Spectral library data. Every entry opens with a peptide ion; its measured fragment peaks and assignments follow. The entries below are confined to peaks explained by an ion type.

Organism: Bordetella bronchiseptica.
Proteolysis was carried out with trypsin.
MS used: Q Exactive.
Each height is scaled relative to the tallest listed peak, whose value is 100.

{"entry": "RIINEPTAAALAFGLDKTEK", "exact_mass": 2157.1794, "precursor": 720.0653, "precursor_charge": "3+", "ms2": {"1037.57": [100, "b10+"], "120.08": [79, "immonium F"], "790.43": [74, "y7+"], "439.25": [73, "b8-H2O++"], "937.49": [73, "y8+"], "129.10": [72, "y1-H2O+"], "626.36": [69, "b5+"], "1008.53": [68, "y9+"], "244.13": [54, "internal-DK"], "483.77": [47, "b9++"], "895.50": [45, "b8+"], "966.53": [42, "b9+"], "505.30": [34, "y4+"], "806.46": [32, "b7-H2O+"], "403.73": [32, "b7-H2O++"], "147.11": [30, "y1+"], "620.32": [29, "y5+"], "824.47": [28, "b7+"], "102.06": [26, "immonium E"], "185.13": [25, "internal-AL"], "1121.62": [25, "y10+"], "448.25": [24, "b8++"], "412.73": [22, "b7++"], "130.09": [22, "y1-NH3+"], "171.11": [21, "internal-GL"], "157.13": [20, "internal-AL-CO"], "519.29": [19, "b10++"], "733.39": [19, "y6+"], "180.10": [18, "y3-H2O++"], "143.12": [18, "internal-GL-CO"], "143.08": [17, "internal-AA"], "1192.65": [16, "y11+"], "433.21": [16, "internal-FGLD"], "377.20": [15, "y3+"], "497.32": [14, "b4+"], "1221.69": [14, "b12+"]}}
Posterior probability: 0.99

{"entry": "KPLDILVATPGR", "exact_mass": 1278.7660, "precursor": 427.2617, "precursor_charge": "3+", "ms2": {"501.28": [100, "y5+"], "329.19": [88, "y3+"], "567.35": [70, "b5+"], "326.17": [66, "internal-PLD"], "312.17": [59, "y3-NH3+"], "175.12": [58, "y1+"], "600.34": [50, "y6+"], "483.27": [48, "y5-H2O+"], "430.24": [47, "y4+"], "680.43": [45, "b6+"], "165.10": [29, "y3++"], "454.26": [29, "b4+"], "439.25": [26, "internal-PLDI"], "158.09": [21, "y1-NH3+"], "105.07": [19, "b2-NH3++"]}}
Posterior probability: 0.99

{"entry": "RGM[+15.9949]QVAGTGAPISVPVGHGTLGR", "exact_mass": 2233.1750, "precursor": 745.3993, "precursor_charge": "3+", "ms2": {"893.50": [100, "y9+"], "945.46": [66, "b10+"], "280.17": [46, "internal-PIS-H2O"], "183.15": [27, "internal-PI-CO"], "1079.60": [20, "y11+"], "697.38": [20, "y7+"], "298.18": [20, "internal-PIS"], "881.46": [18, "b10-CH4SO+"], "447.25": [17, "y9++"], "110.07": [16, "immonium H"], "104.05": [15, "immonium M"], "175.12": [15, "y1+"], "169.13": [14, "internal-VP-CO"], "503.29": [13, "y5+"], "874.42": [12, "b9+"], "211.14": [11, "internal-PI"], "917.46": [11, "a10+"], "796.44": [9, "y8+"], "1289.73": [8, "y13+"], "992.57": [8, "y10+"], "876.47": [8, "y9-NH3+"], "197.13": [7, "internal-VP"], "201.12": [6, "internal-IS"], "1224.63": [6, "b13-H2O+"], "173.13": [6, "internal-IS-CO"], "588.29": [5, "b5+"], "640.36": [5, "y6+"], "195.09": [5, "internal-GH"], "1341.70": [5, "b14+"], "1242.64": [4, "b13+"], "349.19": [4, "y7++"], "216.10": [4, "internal-GTG"], "428.71": [4, "b9-H2O++"], "101.07": [4, "immonium Q"], "159.08": [4, "internal-GT"], "1178.63": [4, "b13-CH4SO+"], "198.09": [4, "internal-GTG-H2O"], "171.11": [4, "internal-VA"], "817.40": [4, "b8+"]}}
Posterior probability: 0.99

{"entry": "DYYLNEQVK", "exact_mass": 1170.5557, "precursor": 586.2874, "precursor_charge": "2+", "ms2": {"136.08": [100, "immonium Y"], "251.10": [83, "a2+"], "129.10": [30, "y1-H2O+"], "147.11": [18, "y1+"], "617.33": [15, "y5+"], "279.10": [14, "b2+"], "730.41": [14, "y6+"], "101.07": [13, "immonium Q"], "200.14": [13, "internal-LN-CO"], "228.13": [13, "internal-LN"], "893.47": [12, "y7+"], "130.09": [12, "y1-NH3+"], "372.15": [10, "internal-NEQ"], "244.09": [7, "internal-NE"], "246.18": [6, "y2+"], "102.06": [5, "immonium E"], "357.21": [5, "y3-NH3+"], "258.11": [5, "internal-EQ"], "503.28": [4, "y4+"], "357.18": [4, "internal-LNE"], "356.23": [3, "y3-H2O+"]}}
Posterior probability: 0.99